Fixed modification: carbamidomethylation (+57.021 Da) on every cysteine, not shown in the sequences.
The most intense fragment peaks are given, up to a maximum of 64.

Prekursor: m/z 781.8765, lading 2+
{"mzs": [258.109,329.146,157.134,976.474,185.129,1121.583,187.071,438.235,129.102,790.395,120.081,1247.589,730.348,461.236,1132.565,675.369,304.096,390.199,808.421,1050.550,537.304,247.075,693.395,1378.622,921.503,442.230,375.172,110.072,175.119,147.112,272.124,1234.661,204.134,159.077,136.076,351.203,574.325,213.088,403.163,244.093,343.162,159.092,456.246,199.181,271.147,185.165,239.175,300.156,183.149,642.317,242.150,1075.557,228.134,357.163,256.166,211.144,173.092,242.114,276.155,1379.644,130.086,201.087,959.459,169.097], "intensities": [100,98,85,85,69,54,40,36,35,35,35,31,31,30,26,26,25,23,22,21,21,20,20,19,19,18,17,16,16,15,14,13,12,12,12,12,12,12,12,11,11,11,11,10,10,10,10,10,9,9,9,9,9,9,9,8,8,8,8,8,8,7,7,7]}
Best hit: ALMDGVWDTLANEK
Probability correct: 0.99
Chemical formula: C68H107N17O23S
Matched intensity: 40%
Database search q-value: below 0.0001
Protein: Acyl-phosphate glycerol 3-phosphate acyltransferase (BHS09_30090, A0AAE6G4Q8)
Residues: 23-36
Protein's organism: Myxococcus xanthus
Neutral mass: 1561.738 Da
Residues whose order the peaks leave open: A1-L2, G5-V6
Fragment assignments: 157.134: a(2)+, 976.474: y(8)+, 185.129: b(2)+, 129.102: y(1)-H2O+, 790.395: y(7)+, 1247.589: y(11)+, 461.236: y(4)+, 1132.565: y(10)+, 675.369: y(6)+, 304.096: MDG internal, 390.199: y(3)+, 1378.622: y(12)+, 147.112: y(1)+, 272.124: DGV internal, 574.325: y(5)+, 403.163: WDT internal, 159.092: immonium W, 276.155: y(2)+, 130.086: y(1)-NH3+
Likely also present: DAAAIAEIDGVVSFGK (2+, m/z 781.91): 187.071: b(2)+, 204.134: y(2)+, 258.109: b(3)+, 329.146: b(4)+, 351.203: y(3)+, 438.235: y(4)+, 442.230: b(5)+, 537.304: y(5)+, 693.395: y(7)+, 808.421: y(8)+, 921.503: y(9)+, 1050.550: y(10)+, 1121.583: y(11)+, 1234.661: y(12)+

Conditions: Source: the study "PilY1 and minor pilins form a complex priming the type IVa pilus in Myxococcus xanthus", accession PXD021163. The sample derives from Myxococcus xanthus DK 1622. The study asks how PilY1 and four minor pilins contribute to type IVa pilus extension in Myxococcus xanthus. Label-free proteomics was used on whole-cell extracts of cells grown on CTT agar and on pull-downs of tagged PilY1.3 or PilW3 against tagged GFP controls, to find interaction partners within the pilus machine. Recorded for this sample: strain: DK1622 derivative. Proteins were proteolysed with trypsin. Acquisition instrument: Q Exactive.